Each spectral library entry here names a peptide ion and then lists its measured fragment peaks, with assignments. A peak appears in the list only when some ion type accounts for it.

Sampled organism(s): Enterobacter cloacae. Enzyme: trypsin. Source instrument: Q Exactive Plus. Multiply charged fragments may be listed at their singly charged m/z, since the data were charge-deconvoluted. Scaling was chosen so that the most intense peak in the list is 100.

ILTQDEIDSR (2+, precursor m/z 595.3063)
84.05 5 immonium E-H2O
86.10 73 immonium L/I
101.07 4 immonium Q
175.12 12 y1+
187.14 3 LT-CO internal
199.18 55 a2+
212.10 3 TQ-H2O internal
215.14 4 LT internal
227.18 27 b2+
230.11 10 TQ internal
262.15 52 y2+
328.22 4 b3+
345.14 4 TQD internal
377.18 9 y3+
473.22 2 y8-H2O++
473.71 3 y8-NH3++
490.26 9 y4+
601.30 2 y5-H2O+
619.31 20 y5+
734.33 46 y6+
844.38 6 y7-H2O+
845.37 10 y7-NH3+
862.39 26 y7+
963.44 100 y8+
1058.52 10 y9-H2O+
1076.52 16 y9+
How sure: confident, 99%

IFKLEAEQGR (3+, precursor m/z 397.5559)
84.05 6 immonium E-H2O
84.08 28 immonium K-NH3
86.10 100 immonium L/I
102.06 5 immonium E
120.08 28 immonium F
158.09 3 y1-NH3+
175.12 15 y1+
232.14 7 y2+
233.17 6 a2+
243.13 2 LE internal
276.17 15 FK internal
343.17 3 y3-NH3+
360.20 16 y3+
371.24 4 b3-H2O+
389.26 6 b3+
457.24 4 y8-NH3++
489.24 10 y4+
560.28 20 y5+
671.31 5 y6-H2O+
689.33 33 y6+
784.40 2 y7-H2O+
785.38 5 y7-NH3+
802.41 62 y7+
930.50 25 y8+
1077.57 13 y9+
How sure: confident, 99%

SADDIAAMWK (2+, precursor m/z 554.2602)
84.08 30 immonium K-NH3
86.10 100 immonium L/I
88.04 6 immonium D
104.05 39 immonium M
129.10 41 y1-H2O+
130.09 27 y1-NH3+
131.08 39 a2+
147.11 49 y1+
159.08 25 b2+
159.09 13 immonium W
333.19 14 y2+
464.23 7 y3+
606.31 14 y5+
949.45 16 y8+
How sure: confident, 99%